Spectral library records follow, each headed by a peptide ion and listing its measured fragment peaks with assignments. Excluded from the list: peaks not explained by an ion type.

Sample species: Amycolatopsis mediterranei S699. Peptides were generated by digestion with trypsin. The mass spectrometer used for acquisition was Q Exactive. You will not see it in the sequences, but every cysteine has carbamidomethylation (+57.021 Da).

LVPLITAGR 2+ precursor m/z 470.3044
70.066 / 100 imm. P
72.081 / 22 imm. V
86.097 / 59 imm. L/I
112.087 / 1 imm. R-NH3
158.092 / 2 y1-NH3
175.119 / 12 y1
183.149 / 66 internal PL-CO
185.165 / 49 a2
197.128 / 1 internal VP
211.144 / 57 internal PL
213.160 / 14 b2
215.116 / 1 y2-NH3
232.139 / 2 y2
303.177 / 8 y3
324.229 / 8 internal PLI
355.221 / 2 y7-H2O^2
364.226 / 54 y7^2
387.202 / 1 y4-NH3
404.225 / 49 y4
499.296 / 2 y5-H2O
517.308 / 94 y5
630.392 / 36 y6
727.444 / 54 y7
Chance of being right: 99%